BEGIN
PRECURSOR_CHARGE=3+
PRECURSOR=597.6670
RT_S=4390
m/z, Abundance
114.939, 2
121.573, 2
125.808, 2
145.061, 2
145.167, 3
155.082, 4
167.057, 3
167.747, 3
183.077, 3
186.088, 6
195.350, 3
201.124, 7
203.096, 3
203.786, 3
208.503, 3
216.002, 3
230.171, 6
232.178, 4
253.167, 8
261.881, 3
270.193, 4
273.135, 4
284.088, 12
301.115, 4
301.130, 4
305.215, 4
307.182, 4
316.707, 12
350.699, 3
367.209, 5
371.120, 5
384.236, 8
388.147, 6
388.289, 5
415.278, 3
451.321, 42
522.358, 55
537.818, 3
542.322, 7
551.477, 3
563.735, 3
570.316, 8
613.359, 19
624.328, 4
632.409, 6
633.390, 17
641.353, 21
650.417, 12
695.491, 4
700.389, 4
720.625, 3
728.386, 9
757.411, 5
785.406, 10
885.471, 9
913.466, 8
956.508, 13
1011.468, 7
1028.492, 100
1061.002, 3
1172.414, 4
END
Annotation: 145.061 [internal-SG], 186.088 [internal-GQ], 253.167 [b2-NH3], 270.193 [b2], 273.135 [internal-NW-CO], 301.115 [internal-GQD], 301.130 [internal-NW], 305.215 [cleaved tag], 367.209 [b3-NH3], 384.236 [b3], 388.147 [internal-SGQD], 451.321 [y1], 522.358 [y2], 542.322 [a4], 570.316 [b4], 613.359 [a5], 624.328 [b5-NH3], 632.409 [y3-H2O], 633.390 [y3-NH3], 641.353 [b5], 650.417 [y3], 700.389 [a6], 728.386 [b6], 757.411 [a7], 785.406 [b7], 885.471 [a8], 913.466 [b8], 1011.468 [b9-NH3], 1028.492 [b9]
Sequence: LRNWASGQDLQAK(+304.21)
Match confidence: 99%
Lower-ranked matches: nothing close
Modified residues: a TMTpro tag on K13 | Elemental formula: C72[13C]7H128N22[15N]2O23 | Theoretical neutral mass: 1789.9760 Da | Intensity explained: 74% | From protein: NADH dehydrogenase [ubiquinone] 1 alpha subcomplex subunit 7 (Ndufa7, Q9Z1P6) | Protein's organism: Mus musculus | Precursor neutral mass: 1789.979 Da | Stretches of unproven order: L1-R2

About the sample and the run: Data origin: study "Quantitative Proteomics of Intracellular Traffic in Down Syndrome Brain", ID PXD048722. The sample was sourced from Mus musculus. Recorded for this sample: strain: Ts65Dn x B6C3F1 offspring; material: cerebral cortex synaptic fraction; extract: Triton-insoluble synaptic fraction. The protease here was trypsin. Spectra from Orbitrap Fusion.